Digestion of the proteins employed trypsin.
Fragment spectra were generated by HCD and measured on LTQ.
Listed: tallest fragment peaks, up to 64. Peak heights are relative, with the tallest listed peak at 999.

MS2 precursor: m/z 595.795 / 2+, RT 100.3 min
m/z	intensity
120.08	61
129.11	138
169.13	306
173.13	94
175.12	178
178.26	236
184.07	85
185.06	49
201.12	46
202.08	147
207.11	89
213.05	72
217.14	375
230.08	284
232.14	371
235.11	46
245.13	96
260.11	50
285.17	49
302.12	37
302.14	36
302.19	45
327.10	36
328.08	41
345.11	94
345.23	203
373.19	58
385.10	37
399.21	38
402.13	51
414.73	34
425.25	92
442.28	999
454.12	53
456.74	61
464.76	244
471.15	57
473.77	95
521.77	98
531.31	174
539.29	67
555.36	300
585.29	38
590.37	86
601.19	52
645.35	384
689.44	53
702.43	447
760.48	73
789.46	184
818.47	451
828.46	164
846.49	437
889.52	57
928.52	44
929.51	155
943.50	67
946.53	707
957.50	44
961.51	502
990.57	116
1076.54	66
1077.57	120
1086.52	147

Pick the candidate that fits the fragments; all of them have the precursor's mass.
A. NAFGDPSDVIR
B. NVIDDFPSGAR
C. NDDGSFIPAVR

C, which is NDDGSFIPAVR. Matched b and y ions by option: 2 for A, 2 for B and 12 for C.

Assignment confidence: very strong
Fragment assignments: 120.08 Imm-F, 175.12 y_1, 202.08 a_2, 207.11 internal SF-CO, 213.05 b_2-NH3, 230.08 b_2, 235.11 internal SF, 327.10 b_3-H2O, 328.08 b_3-NH3, 345.11 b_3, 345.23 y_3, 385.10 b_4-NH3, 402.13 b_4, 425.25 y_4-NH3, 442.28 y_4, 471.15 b_5-H2O, 555.36 y_5, 702.43 y_6, 789.46 y_7, 846.49 y_8, 943.50 y_9-H2O, 961.51 y_9, 1076.54 y_10